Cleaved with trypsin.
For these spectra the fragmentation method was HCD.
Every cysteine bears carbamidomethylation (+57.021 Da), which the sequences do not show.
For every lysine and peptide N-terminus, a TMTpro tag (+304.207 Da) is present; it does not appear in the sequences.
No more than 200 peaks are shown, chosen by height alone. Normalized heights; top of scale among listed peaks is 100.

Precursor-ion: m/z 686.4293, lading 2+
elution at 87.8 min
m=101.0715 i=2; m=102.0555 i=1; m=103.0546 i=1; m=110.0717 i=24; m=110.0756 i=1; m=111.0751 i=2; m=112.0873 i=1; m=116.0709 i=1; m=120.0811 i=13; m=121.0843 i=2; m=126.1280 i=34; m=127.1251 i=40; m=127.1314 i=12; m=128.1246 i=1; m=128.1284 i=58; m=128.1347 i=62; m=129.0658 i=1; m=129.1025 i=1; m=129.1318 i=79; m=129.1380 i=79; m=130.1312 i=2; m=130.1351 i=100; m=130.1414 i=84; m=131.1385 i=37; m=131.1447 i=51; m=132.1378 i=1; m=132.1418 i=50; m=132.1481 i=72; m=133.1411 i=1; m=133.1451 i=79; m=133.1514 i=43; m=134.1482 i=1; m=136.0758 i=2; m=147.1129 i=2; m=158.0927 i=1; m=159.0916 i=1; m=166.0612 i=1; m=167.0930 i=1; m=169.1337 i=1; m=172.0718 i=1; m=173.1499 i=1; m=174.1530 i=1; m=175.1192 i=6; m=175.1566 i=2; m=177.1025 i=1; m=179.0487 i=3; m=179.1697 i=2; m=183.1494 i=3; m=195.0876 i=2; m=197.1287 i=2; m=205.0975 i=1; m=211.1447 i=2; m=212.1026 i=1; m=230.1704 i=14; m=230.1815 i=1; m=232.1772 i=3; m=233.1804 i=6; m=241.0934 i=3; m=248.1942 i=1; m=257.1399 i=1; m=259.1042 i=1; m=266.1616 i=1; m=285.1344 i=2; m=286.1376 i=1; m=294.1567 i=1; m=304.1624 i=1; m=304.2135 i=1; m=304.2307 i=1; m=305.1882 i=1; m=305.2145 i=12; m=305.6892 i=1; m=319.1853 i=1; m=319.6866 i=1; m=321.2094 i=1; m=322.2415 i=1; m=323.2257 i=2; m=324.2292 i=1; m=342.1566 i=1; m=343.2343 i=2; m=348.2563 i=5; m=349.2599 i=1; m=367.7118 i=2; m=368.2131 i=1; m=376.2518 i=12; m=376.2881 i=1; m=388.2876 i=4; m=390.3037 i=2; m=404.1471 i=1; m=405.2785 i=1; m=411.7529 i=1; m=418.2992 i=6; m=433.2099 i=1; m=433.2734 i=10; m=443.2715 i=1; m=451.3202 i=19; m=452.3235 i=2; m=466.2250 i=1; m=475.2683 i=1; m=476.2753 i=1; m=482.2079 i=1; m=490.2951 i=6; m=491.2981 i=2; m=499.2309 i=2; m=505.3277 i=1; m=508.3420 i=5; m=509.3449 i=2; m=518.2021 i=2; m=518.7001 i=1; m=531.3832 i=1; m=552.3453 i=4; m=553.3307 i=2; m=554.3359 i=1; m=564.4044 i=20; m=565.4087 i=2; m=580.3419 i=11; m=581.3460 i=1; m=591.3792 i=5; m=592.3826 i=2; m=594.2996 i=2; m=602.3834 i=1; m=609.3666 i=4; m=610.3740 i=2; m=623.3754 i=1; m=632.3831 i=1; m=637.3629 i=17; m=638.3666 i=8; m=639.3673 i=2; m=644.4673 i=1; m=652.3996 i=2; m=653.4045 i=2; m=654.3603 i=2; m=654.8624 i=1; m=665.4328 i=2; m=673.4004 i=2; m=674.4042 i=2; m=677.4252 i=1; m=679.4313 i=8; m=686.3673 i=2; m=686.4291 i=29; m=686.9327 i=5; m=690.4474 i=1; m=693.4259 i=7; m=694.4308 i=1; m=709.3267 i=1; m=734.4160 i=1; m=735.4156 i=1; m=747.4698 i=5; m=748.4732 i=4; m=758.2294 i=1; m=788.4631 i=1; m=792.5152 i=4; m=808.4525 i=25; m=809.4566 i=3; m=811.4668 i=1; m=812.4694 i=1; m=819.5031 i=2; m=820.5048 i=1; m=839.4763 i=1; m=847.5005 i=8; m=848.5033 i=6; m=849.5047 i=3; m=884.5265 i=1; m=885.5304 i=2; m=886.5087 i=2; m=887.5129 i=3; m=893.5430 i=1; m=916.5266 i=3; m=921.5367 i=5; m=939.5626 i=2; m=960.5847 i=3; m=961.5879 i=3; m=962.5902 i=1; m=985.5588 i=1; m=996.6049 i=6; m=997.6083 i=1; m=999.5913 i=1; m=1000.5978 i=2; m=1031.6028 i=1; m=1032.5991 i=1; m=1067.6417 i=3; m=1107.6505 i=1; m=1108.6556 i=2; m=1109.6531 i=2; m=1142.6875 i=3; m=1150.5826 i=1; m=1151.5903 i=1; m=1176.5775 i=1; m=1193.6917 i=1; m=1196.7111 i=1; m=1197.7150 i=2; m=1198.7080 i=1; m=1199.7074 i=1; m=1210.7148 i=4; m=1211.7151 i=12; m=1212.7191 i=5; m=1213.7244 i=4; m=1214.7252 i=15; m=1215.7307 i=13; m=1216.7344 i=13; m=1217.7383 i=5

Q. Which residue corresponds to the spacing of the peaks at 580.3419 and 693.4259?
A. The observed gap, 113.0840, agrees with the residue mass of leucine or isoleucine (L/I), 113.0841.

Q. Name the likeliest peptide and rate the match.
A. AGFLDLK
Match probability: 0.99
Lower-ranked matches: none found

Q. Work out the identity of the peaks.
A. 451.3202 is y1, 564.4044 is y2, 679.4313 is y3, 792.5152 is y4, 996.6049 is y6, 376.2518 is b1, 433.2734 is b2, 580.3419 is b3, 693.4259 is b4, 808.4525 is b5, 921.5367 is b6, 490.2951 is y6-NH3²⁺, 348.2563 is a1, 405.2785 is a2, 552.3453 is a3, 665.4328 is a4, 893.5430 is a6, 677.4252 is p-H2O²⁺, 686.4291 is p²⁺, 433.2099 is int. GFLD, 120.0811 is immonium F, 305.2145 is cleaved tag, 126.1280 is reporter ion, 127.1251 is reporter ion, 127.1314 is reporter ion, 128.1246 is reporter ion, 128.1284 is reporter ion, 128.1347 is reporter ion, 129.1318 is reporter ion, 129.1380 is reporter ion, 130.1312 is reporter ion, 130.1351 is reporter ion, 130.1414 is reporter ion, 131.1385 is reporter ion, 131.1447 is reporter ion, 132.1378 is reporter ion, 132.1418 is reporter ion, 132.1481 is reporter ion, 133.1411 is reporter ion, 133.1451 is reporter ion, 133.1514 is reporter ion, 134.1482 is reporter ion, 121.0843 is immonium F+i, 349.2599 is a1+i, 452.3235 is y1+i, 565.4087 is y2+i, 581.3460 is b3+i, 686.9327 is p²⁺+i, 694.4308 is b4+i, 809.4566 is b5+i, 997.6083 is y6+i

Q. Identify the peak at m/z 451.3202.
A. The ion y1 gives the peak at m/z 451.3202; it corresponds to the last residue (K), charge 1+.

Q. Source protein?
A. Talin-1 (TLN1, Q9Y490, Homo sapiens), residues 257 to 263.

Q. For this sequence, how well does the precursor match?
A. The calculated m/z comes out at 686.4282, for an error of +1.6 ppm.